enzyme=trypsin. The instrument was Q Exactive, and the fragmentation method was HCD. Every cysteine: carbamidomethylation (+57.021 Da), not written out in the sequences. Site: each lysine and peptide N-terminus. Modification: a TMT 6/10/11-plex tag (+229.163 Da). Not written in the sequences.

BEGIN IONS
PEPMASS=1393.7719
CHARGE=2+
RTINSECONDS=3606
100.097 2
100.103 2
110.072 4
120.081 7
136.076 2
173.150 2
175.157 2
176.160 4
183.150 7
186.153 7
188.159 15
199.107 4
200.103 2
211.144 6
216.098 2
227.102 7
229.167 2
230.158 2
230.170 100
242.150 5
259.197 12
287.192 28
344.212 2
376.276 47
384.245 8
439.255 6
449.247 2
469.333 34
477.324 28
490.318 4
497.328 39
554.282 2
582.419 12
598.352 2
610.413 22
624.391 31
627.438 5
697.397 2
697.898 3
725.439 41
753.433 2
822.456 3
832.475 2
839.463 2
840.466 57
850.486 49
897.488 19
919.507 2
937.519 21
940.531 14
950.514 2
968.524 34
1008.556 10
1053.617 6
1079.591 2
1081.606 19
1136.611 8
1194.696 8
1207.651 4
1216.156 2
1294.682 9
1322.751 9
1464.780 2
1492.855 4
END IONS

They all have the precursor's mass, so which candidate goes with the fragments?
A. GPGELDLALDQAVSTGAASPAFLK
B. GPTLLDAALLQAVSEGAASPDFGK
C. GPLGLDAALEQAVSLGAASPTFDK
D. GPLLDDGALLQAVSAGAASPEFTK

D (GPLLDDGALLQAVSAGAASPEFTK).

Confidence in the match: firm
Peak assignments:
intact tag: 230.170
b6: 840.466
y5: 850.486
y1: 376.276
b5: 725.439
b3: 497.328
a3: 469.333
b8: 968.524
y3: 624.391
y2: 477.324
b1: 287.192
b4: 610.413
y6: 937.519
b9: 1081.606
b7: 897.488
a8: 940.531
a1: 259.197
a4: 582.419
y7: 1008.556
b11: 1322.751
y11: 1294.682
b10: 1194.696
b2: 384.245
y9: 1136.611
int. PE: 227.102
int. PL-CO: 183.150
immonium F: 120.081
a9: 1053.617
int. PL: 211.144
int. PLLD: 439.255
int. LQ: 242.150
int. PE-CO: 199.107
y10: 1207.651
b13: 1492.855
b6-H2O: 822.456
y4: 753.433
b8-H2O: 950.514
y8: 1079.591
y6-H2O: 919.507
int. SAG: 216.098
int. PLLDD: 554.282
y5-H2O: 832.475
int. QA: 200.103
y13: 1464.780